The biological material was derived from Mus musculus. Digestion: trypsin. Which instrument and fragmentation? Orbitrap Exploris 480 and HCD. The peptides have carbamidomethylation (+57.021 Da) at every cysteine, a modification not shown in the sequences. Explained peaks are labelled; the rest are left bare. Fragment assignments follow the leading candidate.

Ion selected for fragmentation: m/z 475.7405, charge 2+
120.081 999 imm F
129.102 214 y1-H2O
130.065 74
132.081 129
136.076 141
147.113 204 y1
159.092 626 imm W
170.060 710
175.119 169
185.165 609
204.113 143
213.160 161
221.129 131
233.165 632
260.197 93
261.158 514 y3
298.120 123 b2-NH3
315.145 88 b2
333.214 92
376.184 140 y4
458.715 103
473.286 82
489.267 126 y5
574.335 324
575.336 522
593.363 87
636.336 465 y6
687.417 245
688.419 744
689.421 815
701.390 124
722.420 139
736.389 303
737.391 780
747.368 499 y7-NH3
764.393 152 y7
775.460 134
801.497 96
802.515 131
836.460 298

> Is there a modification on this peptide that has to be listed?
No, there is none to report.

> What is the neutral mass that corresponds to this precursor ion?
Evaluating 2 × (m/z − 1.00728) gives 949.466 Da.

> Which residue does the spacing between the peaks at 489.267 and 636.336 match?
Delta = 147.069; match: phenylalanine (F) (residue mass 147.068).

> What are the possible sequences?
WQFLDGGK
Probability correct: 0.99
Also possible: none

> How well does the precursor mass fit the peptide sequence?
The calculated value is m/z 475.7402, and the resulting error is +0.7 ppm.

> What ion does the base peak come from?
The annotation at m/z 120.081 is imm F, which stands for the immonium ion of phenylalanine.